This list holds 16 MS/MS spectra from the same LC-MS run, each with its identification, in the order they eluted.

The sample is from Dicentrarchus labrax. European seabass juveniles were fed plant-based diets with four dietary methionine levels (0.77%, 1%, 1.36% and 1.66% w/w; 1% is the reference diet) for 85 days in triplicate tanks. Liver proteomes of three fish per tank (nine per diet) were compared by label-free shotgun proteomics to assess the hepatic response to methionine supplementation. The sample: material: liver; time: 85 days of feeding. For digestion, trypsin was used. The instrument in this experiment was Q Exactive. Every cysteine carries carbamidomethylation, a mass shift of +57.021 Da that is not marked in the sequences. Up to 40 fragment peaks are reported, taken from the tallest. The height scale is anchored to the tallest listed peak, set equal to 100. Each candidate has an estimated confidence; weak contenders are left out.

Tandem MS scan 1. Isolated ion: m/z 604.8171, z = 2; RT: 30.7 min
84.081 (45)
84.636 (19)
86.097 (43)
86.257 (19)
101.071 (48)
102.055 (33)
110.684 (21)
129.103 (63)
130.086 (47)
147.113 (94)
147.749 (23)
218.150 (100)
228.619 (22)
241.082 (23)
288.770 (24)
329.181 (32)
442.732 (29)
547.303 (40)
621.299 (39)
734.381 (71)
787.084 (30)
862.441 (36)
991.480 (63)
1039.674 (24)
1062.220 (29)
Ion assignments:
m/z 147.113: y1
m/z 218.150: y2
m/z 547.303: y9^2+
m/z 621.299: b5
m/z 734.381: b6
m/z 862.441: b7
m/z 991.480: b8
m/z 129.103: y1-18
m/z 130.086: y1-17
m/z 329.181: y3-18
m/z 84.081: imm K-17
m/z 86.097: imm L/I
m/z 101.071: imm Q
m/z 102.055: imm E
Matches:
1) DRFTTLQEAK, 99%
Monoisotopic mass: 1207.6197 Da
Explained intensity: 74%
Precursor neutral mass: 1207.620 Da
Order not shown by the fragments: R2-T5

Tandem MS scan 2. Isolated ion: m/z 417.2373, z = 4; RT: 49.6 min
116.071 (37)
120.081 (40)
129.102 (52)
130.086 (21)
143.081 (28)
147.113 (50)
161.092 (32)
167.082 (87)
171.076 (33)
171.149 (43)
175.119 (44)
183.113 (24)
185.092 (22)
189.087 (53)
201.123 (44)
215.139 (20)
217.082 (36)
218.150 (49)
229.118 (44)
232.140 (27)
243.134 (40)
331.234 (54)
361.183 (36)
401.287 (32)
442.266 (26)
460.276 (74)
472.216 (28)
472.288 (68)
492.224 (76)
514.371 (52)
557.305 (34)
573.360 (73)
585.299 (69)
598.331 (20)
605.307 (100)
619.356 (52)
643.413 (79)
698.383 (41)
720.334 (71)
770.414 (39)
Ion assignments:
m/z 147.113: y1
m/z 598.331: y5
m/z 770.414: y7
m/z 472.216: b4
m/z 585.299: b5
m/z 698.383: b6
m/z 129.102: y1-18
m/z 130.086: y1-17
m/z 557.305: a5
Matches:
1) ADRELIVVATSIHNK, 90%
Monoisotopic mass: 1664.9210 Da
Explained intensity: 19%
Precursor neutral mass: 1664.920 Da
Order not shown by the fragments: A1-E4, A9-T10, S11-N14
Likely interfering peptide: LDIMEGR (2+, m/z 417.21): y1 175.119, b2 229.118, y2 232.140, y3 361.183, y4 492.224, y5 605.307, y6 720.334

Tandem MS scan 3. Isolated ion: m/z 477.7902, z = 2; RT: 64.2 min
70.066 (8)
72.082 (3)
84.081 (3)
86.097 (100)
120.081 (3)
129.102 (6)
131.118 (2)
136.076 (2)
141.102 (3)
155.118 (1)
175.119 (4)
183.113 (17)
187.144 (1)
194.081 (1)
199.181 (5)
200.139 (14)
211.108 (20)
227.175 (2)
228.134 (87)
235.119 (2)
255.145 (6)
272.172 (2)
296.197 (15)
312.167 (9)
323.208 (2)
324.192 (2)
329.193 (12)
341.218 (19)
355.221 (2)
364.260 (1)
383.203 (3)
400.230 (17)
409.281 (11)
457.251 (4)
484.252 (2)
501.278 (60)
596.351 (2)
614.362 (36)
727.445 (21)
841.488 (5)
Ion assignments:
m/z 175.119: y1
m/z 272.172: y2
m/z 329.193: y3
m/z 400.230: y4
m/z 501.278: y5
m/z 614.362: y6
m/z 727.445: y7
m/z 841.488: y8
m/z 228.134: b2
m/z 341.218: b3
m/z 255.145: y2-17
m/z 312.167: y3-17
m/z 383.203: y4-17
m/z 484.252: y5-17
m/z 596.351: y6-18
m/z 355.221: y7-18^2+
m/z 211.108: b2-17
m/z 323.208: b3-18
m/z 324.192: b3-17
m/z 200.139: a2
m/z 199.181: int LL-28
m/z 227.175: int LL
m/z 70.066: imm P
m/z 86.097: imm L/I
Matches:
1) LNLLTAGPR, 99%
Monoisotopic mass: 953.5658 Da
Explained intensity: 85%
Precursor neutral mass: 953.566 Da
Order not shown by the fragments: none

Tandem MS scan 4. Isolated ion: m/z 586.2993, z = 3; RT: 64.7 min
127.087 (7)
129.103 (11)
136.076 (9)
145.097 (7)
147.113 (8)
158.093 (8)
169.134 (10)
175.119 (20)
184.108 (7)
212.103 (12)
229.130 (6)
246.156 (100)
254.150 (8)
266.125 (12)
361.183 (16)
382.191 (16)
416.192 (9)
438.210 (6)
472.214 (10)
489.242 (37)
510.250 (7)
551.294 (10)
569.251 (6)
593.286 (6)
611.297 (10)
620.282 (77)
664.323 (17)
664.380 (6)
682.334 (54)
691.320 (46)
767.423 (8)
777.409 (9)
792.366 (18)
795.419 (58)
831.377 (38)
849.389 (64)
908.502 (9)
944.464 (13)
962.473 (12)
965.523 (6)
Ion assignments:
m/z 175.119: y1
m/z 246.156: y2
m/z 361.183: y3
m/z 489.242: y4
m/z 620.282: y5
m/z 691.320: y6
m/z 792.366: y7
m/z 849.389: y8
m/z 962.473: y9
m/z 382.191: b3
m/z 510.250: b4
m/z 611.297: b5
m/z 682.334: b6
m/z 795.419: b7
m/z 908.502: b8
m/z 965.523: b9
m/z 158.093: y1-17
m/z 229.130: y2-17
m/z 472.214: y4-17
m/z 831.377: y8-18
m/z 416.192: y8-18^2+
m/z 944.464: y9-18
m/z 593.286: b5-18
m/z 664.323: b6-18
m/z 777.409: b7-18
m/z 767.423: a7
m/z 266.125: int HQ
m/z 438.210: int HQTA
Matches:
1) LMHQTALLGTAMQDAR, 99%
Monoisotopic mass: 1755.8760 Da
Explained intensity: 87%
Precursor neutral mass: 1755.876 Da
Order not shown by the fragments: L1-H3

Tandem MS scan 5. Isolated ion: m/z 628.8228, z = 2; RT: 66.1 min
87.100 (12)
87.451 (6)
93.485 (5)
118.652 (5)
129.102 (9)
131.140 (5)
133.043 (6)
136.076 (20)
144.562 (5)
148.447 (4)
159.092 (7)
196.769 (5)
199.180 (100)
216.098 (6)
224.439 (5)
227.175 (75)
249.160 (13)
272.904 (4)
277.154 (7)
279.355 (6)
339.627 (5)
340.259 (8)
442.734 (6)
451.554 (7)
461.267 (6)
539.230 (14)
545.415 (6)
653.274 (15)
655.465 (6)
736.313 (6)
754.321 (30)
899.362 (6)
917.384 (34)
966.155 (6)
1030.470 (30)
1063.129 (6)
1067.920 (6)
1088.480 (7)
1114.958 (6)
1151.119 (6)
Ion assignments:
m/z 539.230: y4
m/z 653.274: y5
m/z 754.321: y6
m/z 917.384: y7
m/z 1030.470: y8
m/z 227.175: b2
m/z 340.259: b3
m/z 129.102: y1-18
m/z 736.313: y6-18
m/z 199.180: a2
m/z 216.098: int TN
m/z 249.160: int LY-28
m/z 277.154: int LY
m/z 133.043: imm C(cam)
m/z 136.076: imm Y
Matches:
1) ILLYTNTCMK, 99%
Monoisotopic mass: 1255.6305 Da
Explained intensity: 72%
Precursor neutral mass: 1255.631 Da
Order not shown by the fragments: T7-K10

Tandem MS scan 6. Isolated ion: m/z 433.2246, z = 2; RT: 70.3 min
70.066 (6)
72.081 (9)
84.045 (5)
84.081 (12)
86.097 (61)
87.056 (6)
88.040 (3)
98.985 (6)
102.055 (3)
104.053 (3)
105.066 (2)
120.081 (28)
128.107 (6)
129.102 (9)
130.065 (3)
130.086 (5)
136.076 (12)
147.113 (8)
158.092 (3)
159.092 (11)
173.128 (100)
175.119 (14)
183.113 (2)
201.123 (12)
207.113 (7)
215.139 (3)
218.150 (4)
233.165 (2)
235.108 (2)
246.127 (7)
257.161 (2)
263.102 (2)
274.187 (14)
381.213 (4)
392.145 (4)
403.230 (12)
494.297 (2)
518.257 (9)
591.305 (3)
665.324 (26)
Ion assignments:
m/z 175.119: y1
m/z 274.187: y2
m/z 403.230: y3
m/z 518.257: y4
m/z 665.324: y5
m/z 201.123: b2
m/z 158.092: y1-17
m/z 257.161: y2-17
m/z 183.113: b2-18
m/z 173.128: a2
m/z 235.108: int FD-28
m/z 263.102: int FD
m/z 392.145: int FDE
m/z 72.081: imm V
m/z 84.045: imm E-18
m/z 86.097: imm L/I
m/z 88.040: imm D
m/z 102.055: imm E
m/z 120.081: imm F
Matches:
1) SIFDEVR, 85%
2) SLFDEVR, 10%
Monoisotopic mass: 864.4341 Da
Explained intensity: 72%
Precursor neutral mass: 864.435 Da
Order not shown by the fragments: S1-I2

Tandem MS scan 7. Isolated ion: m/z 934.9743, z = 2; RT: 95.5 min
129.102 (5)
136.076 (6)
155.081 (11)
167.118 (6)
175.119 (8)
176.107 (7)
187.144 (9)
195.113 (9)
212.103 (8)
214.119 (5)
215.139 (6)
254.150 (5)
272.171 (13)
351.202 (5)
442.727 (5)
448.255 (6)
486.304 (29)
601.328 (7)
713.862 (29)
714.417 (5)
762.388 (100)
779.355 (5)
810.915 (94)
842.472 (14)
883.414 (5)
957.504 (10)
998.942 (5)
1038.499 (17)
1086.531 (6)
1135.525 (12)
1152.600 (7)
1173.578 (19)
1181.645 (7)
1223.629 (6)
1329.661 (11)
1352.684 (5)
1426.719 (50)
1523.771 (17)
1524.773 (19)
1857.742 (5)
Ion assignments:
m/z 175.119: y1
m/z 272.171: y2
m/z 486.304: y4
m/z 601.328: y5
m/z 714.417: y6
m/z 842.472: y7
m/z 957.504: y8
m/z 1173.578: y10
m/z 1329.661: y12
m/z 1426.719: y13
m/z 713.862: y13^2+
m/z 1523.771: y14
m/z 762.388: y14^2+
m/z 810.915: y15^2+
m/z 155.081: int PG
m/z 167.118: int PP-28
m/z 187.144: int LT-28
m/z 195.113: int PP
m/z 215.139: int LT
m/z 254.150: int PGV
m/z 351.202: int PPGV
m/z 448.255: int PPPGV
m/z 1524.773: y14 13C
Matches:
1) FTPPPGVSEDQLDLTPR, 99%
Monoisotopic mass: 1867.9316 Da
Explained intensity: 81%
Precursor neutral mass: 1867.934 Da
Order not shown by the fragments: F1-T2, G6-V7, S8-E9, L14-T15

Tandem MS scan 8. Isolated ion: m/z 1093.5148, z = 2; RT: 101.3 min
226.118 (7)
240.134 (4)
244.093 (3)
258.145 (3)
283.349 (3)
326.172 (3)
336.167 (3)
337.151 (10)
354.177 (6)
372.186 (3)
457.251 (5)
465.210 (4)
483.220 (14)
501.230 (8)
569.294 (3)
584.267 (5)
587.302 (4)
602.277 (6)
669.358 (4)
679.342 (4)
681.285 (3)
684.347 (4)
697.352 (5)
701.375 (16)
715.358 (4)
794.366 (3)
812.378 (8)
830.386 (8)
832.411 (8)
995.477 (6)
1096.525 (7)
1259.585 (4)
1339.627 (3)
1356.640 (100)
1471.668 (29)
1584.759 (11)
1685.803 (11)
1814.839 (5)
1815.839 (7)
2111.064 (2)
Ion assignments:
m/z 457.251: y5
m/z 701.375: y7
m/z 832.411: y8
m/z 995.477: y9
m/z 1096.525: y10
m/z 1259.585: y11
m/z 1356.640: y12
m/z 1471.668: y13
m/z 1584.759: y14
m/z 1685.803: y15
m/z 1814.839: y16
m/z 244.093: b2
m/z 372.186: b3
m/z 501.230: b4
m/z 602.277: b5
m/z 715.358: b6
m/z 830.386: b7
m/z 684.347: y7-17
m/z 1339.627: y12-17
m/z 354.177: b3-18
m/z 483.220: b4-18
m/z 584.267: b5-18
m/z 697.352: b6-18
m/z 812.378: b7-18
m/z 226.118: int AGP
m/z 240.134: int KE-18
m/z 258.145: int KE
m/z 326.172: int IDP
m/z 1815.839: y16 13C
Matches:
1) ENKETIDPYTYMPFGAGPR, 99%
Monoisotopic mass: 2185.0150 Da
Explained intensity: 88%
Precursor neutral mass: 2185.015 Da
Order not shown by the fragments: E1-N2, P13-F14, G15-R19

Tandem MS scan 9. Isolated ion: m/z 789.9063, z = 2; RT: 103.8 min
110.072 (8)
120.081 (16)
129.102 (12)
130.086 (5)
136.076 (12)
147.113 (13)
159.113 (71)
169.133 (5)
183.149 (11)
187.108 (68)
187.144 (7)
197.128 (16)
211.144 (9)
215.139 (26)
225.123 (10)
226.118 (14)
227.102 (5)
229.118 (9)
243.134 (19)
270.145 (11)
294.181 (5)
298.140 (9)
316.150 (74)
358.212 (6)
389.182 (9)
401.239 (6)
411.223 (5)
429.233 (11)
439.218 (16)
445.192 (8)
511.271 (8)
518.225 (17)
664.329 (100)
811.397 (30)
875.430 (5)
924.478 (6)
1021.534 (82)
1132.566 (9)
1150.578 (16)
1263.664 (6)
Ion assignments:
m/z 147.113: y1
m/z 439.218: y3
m/z 664.329: y5
m/z 811.397: y6
m/z 924.478: y7
m/z 1021.534: y8
m/z 511.271: y8^2+
m/z 1150.578: y9
m/z 1263.664: y10
m/z 187.108: b2
m/z 316.150: b3
m/z 429.233: b4
m/z 129.102: y1-18
m/z 130.086: y1-17
m/z 1132.566: y9-18
m/z 298.140: b3-18
m/z 411.223: b4-18
m/z 159.113: a2
m/z 401.239: a4
m/z 183.149: int PL-28
m/z 211.144: int PL
m/z 215.139: int EI-28
m/z 225.123: int EI-18
m/z 226.118: int PQ
m/z 227.102: int EP
m/z 229.118: int VE
m/z 243.134: int EI
m/z 358.212: int PLF
m/z 389.182: int PQY
m/z 518.225: int PQYE
m/z 120.081: imm F
m/z 136.076: imm Y
Matches:
1) SVEIEPLFPQYEK, 99%
Monoisotopic mass: 1577.7977 Da
Explained intensity: 92%
Precursor neutral mass: 1577.798 Da
Order not shown by the fragments: S1-V2, P9-Q10, Y11-E12

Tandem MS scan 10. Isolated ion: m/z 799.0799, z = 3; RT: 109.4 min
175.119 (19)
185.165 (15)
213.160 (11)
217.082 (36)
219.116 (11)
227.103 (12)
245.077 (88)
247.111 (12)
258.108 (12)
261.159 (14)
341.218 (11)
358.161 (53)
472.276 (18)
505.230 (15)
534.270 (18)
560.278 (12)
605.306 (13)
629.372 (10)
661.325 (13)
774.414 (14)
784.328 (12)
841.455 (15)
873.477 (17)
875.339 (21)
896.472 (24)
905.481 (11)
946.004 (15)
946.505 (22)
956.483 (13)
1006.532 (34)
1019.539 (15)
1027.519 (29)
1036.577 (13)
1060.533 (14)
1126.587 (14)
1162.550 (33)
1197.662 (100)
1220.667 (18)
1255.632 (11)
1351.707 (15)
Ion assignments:
m/z 175.119: y1
m/z 560.278: y5
m/z 661.325: y6
m/z 774.414: y7
m/z 873.477: y8
m/z 1197.662: y11
m/z 896.472: y16^2+
m/z 946.004: y17^2+
m/z 1019.539: y18^2+
m/z 245.077: b2
m/z 358.161: b3
m/z 505.230: b4
m/z 217.082: a2
m/z 185.165: int VL-28
m/z 213.160: int VL
m/z 258.108: int EQ
m/z 261.159: int LF
m/z 946.505: y17^2+ 13C
Matches:
1) DELFVLEQSHPQVVLTAANER, 99%
Monoisotopic mass: 2394.2179 Da
Explained intensity: 58%
Precursor neutral mass: 2394.218 Da
Order not shown by the fragments: D1-E2, L6-H10, P11-V13, A17-E20

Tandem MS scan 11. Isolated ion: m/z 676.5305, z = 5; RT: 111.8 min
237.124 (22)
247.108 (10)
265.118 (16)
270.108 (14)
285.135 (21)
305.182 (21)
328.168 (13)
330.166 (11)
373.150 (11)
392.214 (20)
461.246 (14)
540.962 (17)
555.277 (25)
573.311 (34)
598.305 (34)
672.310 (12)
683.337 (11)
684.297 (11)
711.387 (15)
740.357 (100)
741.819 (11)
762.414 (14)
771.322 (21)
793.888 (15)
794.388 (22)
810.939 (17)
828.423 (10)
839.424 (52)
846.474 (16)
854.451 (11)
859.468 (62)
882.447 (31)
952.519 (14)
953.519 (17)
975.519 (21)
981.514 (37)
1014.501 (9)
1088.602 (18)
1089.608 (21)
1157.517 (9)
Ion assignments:
m/z 305.182: y3
m/z 392.214: y4
m/z 555.277: y5
m/z 683.337: y6
m/z 740.357: y7
m/z 839.424: y8
m/z 952.519: y9
m/z 285.135: b2
m/z 771.322: b6
m/z 741.819: b13^2+
m/z 1157.517: b20^2+
m/z 328.168: int PMV
Matches:
1) FHDFHSPALEDADFDNKPMVLLVGQYSTGK, 90%
Monoisotopic mass: 3377.6027 Da
Explained intensity: 37%
Precursor neutral mass: 3377.616 Da
Order not shown by the fragments: F1-H2, D3-S6, P7-D13, F14-V20, T28-K30

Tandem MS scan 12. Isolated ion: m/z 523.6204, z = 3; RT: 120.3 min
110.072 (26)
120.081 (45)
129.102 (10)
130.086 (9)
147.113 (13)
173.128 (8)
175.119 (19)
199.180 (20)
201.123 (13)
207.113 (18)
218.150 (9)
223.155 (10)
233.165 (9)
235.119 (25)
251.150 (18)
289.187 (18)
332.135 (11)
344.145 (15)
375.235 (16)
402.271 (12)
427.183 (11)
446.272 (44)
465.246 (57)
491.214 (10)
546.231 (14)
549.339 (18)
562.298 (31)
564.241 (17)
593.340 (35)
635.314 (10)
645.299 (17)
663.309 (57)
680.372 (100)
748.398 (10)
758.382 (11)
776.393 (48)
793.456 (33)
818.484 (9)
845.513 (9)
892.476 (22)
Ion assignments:
m/z 175.119: y1
m/z 375.235: y3
m/z 446.272: y4
m/z 593.340: y5
m/z 680.372: y6
m/z 793.456: y7
m/z 235.119: b2
m/z 564.241: b5
m/z 663.309: b6
m/z 776.393: b7
m/z 562.298: b10^2+
m/z 332.135: b3-18
m/z 546.231: b5-18
m/z 645.299: b6-18
m/z 758.382: b7-18
m/z 635.314: a6
m/z 748.398: a7
m/z 173.128: int IS-28
m/z 201.123: int IS
m/z 427.183: int PDVD
m/z 110.072: imm H
m/z 120.081: imm F
Matches:
1) HPDVDVLISFASLR, 99%
Monoisotopic mass: 1567.8358 Da
Explained intensity: 68%
Precursor neutral mass: 1567.839 Da
Order not shown by the fragments: H1-P2, D3-D5, S12-L13

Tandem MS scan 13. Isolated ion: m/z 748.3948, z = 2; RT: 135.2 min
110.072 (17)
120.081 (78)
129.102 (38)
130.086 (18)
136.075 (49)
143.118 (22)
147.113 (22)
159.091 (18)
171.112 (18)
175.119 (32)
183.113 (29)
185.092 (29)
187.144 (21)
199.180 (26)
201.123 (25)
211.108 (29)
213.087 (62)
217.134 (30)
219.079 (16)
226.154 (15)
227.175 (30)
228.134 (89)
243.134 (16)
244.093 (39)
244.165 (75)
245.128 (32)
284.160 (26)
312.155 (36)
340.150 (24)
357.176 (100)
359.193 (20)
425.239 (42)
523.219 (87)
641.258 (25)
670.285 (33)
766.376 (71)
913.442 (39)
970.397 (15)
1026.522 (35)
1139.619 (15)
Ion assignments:
m/z 147.113: y1
m/z 244.165: y2
m/z 359.193: y3
m/z 766.376: y6
m/z 913.442: y7
m/z 1026.522: y8
m/z 1139.619: y9
m/z 228.134: b2
m/z 357.176: b3
m/z 129.102: y1-18
m/z 130.086: y1-17
m/z 226.154: y2-18
m/z 211.108: b2-17
m/z 340.150: b3-17
m/z 185.092: int DP-28
m/z 199.180: int IL-28
m/z 213.087: int DP
m/z 217.134: int FP-28
m/z 227.175: int IL
m/z 243.134: int EI
m/z 244.093: int NE
m/z 245.128: int FP
m/z 523.219: int PFYD
m/z 120.081: imm F
m/z 136.075: imm Y
Matches:
1) LNEILFPFYDPK, 99%
Monoisotopic mass: 1494.7759 Da
Explained intensity: 74%
Precursor neutral mass: 1494.775 Da
Order not shown by the fragments: L1-N2, P7-Y9

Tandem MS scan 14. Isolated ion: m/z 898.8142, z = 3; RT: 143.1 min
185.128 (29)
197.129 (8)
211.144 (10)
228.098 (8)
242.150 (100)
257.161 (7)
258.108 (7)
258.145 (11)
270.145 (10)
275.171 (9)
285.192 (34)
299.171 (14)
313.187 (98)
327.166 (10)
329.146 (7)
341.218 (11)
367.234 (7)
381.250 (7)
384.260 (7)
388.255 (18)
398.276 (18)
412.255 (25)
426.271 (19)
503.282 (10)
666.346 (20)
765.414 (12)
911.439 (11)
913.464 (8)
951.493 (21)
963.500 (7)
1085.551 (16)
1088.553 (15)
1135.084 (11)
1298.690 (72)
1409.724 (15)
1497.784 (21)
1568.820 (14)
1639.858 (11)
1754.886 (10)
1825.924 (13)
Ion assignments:
m/z 275.171: y2
m/z 388.255: y3
m/z 503.282: y4
m/z 666.346: y5
m/z 765.414: y6
m/z 951.493: y7
m/z 1088.553: y8
m/z 1298.690: y10
m/z 1497.784: y12
m/z 1568.820: y13
m/z 1639.858: y14
m/z 1754.886: y15
m/z 1825.924: y16
m/z 913.464: y16^2+
m/z 1085.551: y20^2+
m/z 1135.084: y21^2+
m/z 185.128: b2
m/z 242.150: b3
m/z 313.187: b4
m/z 426.271: b5
m/z 257.161: y2-18
m/z 258.145: y2-17
m/z 1409.724: y11-17
m/z 285.192: a4
m/z 398.276: a5
m/z 211.144: int PL
m/z 258.108: int ADA
m/z 329.146: int ADAA
m/z 341.218: int GAIV
Matches:
1) AIGAIVGSTVADAAAQPLHWVYDLQK, 99%
Monoisotopic mass: 2693.4177 Da
Explained intensity: 85%
Precursor neutral mass: 2693.421 Da
Order not shown by the fragments: A1-I2, G7-V10, A15-Q16, P17-L18, Q25-K26

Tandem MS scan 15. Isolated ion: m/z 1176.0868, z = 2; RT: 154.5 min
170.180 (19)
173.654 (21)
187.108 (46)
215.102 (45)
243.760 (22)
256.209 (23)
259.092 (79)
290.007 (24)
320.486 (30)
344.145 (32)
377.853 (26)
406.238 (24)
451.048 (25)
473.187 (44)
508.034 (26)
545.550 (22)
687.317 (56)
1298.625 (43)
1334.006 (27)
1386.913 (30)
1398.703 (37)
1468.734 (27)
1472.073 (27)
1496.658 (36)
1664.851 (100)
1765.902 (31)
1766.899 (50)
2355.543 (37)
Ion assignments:
m/z 1298.625: y11
m/z 1664.851: y15
m/z 1765.902: y16
m/z 215.102: b2
m/z 344.145: b3
m/z 473.187: b4
m/z 687.317: b6
m/z 187.108: a2
m/z 1766.899: y16 13C
Matches:
1) DVEEITPAVVDQFVSDFLAEK, 90%
Monoisotopic mass: 2350.1580 Da
Explained intensity: 44%
Precursor neutral mass: 2350.159 Da
Order not shown by the fragments: D1-V2, P7-V10, D11-K21

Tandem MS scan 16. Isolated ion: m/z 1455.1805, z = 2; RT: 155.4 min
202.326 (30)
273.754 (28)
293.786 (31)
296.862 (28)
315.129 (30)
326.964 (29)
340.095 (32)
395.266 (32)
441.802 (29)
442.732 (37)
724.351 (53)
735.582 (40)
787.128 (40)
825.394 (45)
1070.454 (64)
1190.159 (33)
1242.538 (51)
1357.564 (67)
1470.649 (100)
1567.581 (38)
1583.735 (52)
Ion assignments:
m/z 1070.454: y9
m/z 1242.538: y11
m/z 1357.564: y12
m/z 1470.649: y13
m/z 1583.735: y14
m/z 724.351: b7
m/z 825.394: b8
m/z 315.129: int GQE
Matches:
1) [Gln->pyro-Glu]-QVVIDGETCLLDILDTAGQEEYSAMR, 90%
Monoisotopic mass: 2908.3470 Da
Explained intensity: 52%
Precursor neutral mass: 2908.346 Da
Order not shown by the fragments: Q1-E7, C9-D12, T16-A17, G18-R26